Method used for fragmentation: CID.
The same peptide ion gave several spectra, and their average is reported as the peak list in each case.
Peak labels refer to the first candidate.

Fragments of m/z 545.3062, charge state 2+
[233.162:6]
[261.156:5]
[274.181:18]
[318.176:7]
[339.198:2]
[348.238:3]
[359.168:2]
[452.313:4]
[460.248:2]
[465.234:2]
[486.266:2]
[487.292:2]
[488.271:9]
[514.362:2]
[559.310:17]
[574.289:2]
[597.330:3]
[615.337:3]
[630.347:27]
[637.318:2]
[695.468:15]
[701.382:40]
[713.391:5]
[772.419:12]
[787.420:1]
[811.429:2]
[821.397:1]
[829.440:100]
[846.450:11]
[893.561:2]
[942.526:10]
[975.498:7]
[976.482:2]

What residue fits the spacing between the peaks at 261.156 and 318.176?
The distance between the peaks is 57.020, which fits the residue mass of glycine (G), 57.021.

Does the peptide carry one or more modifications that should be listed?
None to report.

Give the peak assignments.
a2+ at 233.162 | b2+ at 261.156 | y2+ at 274.181 | b3+ at 318.176 | b5+ at 460.248 | y4+ at 488.271 | y5+ at 559.310 | y6+ at 630.347 | b8+ at 701.382 | y8+ at 772.419 | y9-H2O+ at 811.429 | y9+ at 829.440 | y10+ at 942.526

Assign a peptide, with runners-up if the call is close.
FLGAAAAVDVR
Confidence: 99%

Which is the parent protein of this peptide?
Dimethylnonatriene synthase (CYP92C5, A0A1D6HSP4), residues 438 to 448.

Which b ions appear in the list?
b2, b3, b5 and b8.

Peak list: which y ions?
y2, y4, y5, y6, y8, y9 and y10.